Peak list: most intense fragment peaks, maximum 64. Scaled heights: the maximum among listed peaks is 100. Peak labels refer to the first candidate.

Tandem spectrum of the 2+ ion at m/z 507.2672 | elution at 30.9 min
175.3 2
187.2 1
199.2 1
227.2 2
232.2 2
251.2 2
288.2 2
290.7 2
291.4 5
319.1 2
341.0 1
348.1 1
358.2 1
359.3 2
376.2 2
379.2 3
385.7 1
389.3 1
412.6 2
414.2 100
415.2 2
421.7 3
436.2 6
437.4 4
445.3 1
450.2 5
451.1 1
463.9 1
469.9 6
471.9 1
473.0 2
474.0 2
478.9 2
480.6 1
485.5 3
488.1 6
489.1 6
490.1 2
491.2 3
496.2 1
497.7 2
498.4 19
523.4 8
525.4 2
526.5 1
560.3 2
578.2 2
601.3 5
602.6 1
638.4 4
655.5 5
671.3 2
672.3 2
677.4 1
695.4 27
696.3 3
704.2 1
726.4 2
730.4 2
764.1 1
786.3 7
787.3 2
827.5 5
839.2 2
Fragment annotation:
y(4)	488.1
y(5)	601.3
y(7)	827.5
y(7)(2+)	414.2
b(6)	655.5
b(7)	726.4
prec-H2O(2+)	498.4
Peptide: ADPELEAIR, 99%
Modified residues: none
Elemental formula: C43H72N12O16
Monoisotopic mass: 1012.5189 Da
Explained intensity: 46%
Protein match: Cell death-related protein (Os05g0547850, C7J224)
Location: 2-10
Measured neutral mass: 1012.520 Da
Order not fixed by the main ion series: A1-D2, P3-E4, I8-R9

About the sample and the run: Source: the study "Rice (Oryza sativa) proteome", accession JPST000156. Biological source: Oryza sativa. Conditions of this sample: material: undifferentiated cultured cells; extract: tryptic digest; fraction: SCX flow-through. Cleaved with trypsin. Instrument: LTQ Orbitrap (fragmentation by CID). The fragment scans are low resolution (about ±0.5 m/z).